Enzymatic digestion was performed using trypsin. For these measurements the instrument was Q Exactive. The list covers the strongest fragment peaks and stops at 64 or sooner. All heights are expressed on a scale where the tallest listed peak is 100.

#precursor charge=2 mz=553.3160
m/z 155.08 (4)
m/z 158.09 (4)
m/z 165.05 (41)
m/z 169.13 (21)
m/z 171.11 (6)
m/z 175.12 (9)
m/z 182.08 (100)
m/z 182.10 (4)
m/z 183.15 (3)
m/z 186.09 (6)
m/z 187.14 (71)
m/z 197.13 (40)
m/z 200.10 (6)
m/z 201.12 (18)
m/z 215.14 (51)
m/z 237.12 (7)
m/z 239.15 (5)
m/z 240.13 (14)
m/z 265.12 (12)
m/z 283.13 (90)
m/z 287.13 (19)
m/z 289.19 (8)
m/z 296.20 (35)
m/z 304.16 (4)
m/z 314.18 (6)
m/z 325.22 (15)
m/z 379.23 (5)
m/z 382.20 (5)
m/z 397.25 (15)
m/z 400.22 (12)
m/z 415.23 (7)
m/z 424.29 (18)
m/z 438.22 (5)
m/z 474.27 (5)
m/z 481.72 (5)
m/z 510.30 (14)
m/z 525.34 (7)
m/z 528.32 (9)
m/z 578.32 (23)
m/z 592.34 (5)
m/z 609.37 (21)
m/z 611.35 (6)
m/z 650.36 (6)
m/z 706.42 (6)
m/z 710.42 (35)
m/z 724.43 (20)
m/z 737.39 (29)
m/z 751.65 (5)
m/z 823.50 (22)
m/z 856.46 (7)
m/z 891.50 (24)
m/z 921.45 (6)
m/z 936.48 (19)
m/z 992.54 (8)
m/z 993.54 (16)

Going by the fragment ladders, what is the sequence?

Taking the precursor at m/z 553.3160 with its charge of 2+, we get a neutral mass of 1104.617 Da.

We read the y series from the C-terminus, starting from water plus a proton (19.018):
y1 182.08: +163.06 = Y
y2 283.13: +101.05 = T
y3 382.20: +99.07 = V
y5 578.32: +196.12 = possibly P + V
y6 706.42: +128.10 = K
y8 891.50: +185.08 = possibly A + N, or G + Q
y9 992.54: +101.04 = T
MH+ - last y ion: 113.08 = L/I

b ions read from the N-terminal end; the starting point is a proton (1.007):
b2 215.14: +214.13 = possibly L/I + T
b4 400.22: +185.08 = possibly A + N, or G + Q
b5 528.32: +128.10 = K
b7 724.43: +196.11 = possibly P + V
b8 823.50: +99.07 = V
MH+ - H2O - last b ion: 264.11 = possibly T + Y

Sequence with mass gaps: LT[gap 185.08]K[gap 196.11]VTY. Any L could be I.

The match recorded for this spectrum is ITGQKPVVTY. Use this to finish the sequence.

GQ accounts for the 185.08 gap (calc. 185.080).
PV accounts for the 196.11 gap (calc. 196.121).
Calculated mass 1104.618 Da; observed 1104.617 Da.

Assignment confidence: 99%
Peak identities: y1 = 182.08, y2 = 283.13, y3 = 382.20, y5 = 578.32, y6 = 706.42, y8 = 891.50, y9 = 992.54, b2 = 215.14, b4 = 400.22, b5 = 528.32, b7 = 724.43, b8 = 823.50, y2-H2O = 265.12, b2-H2O = 197.13, b5-H2O = 510.30, a2 = 187.14, internal-GQ-CO = 158.09, internal-GQ = 186.09, internal-VT = 201.12, internal-TGQ = 287.13, internal-PVV = 296.20, internal-GQK = 314.18, internal-KPV = 325.22, internal-PVVT = 397.25, internal-TGQK = 415.23, internal-KPVV = 424.29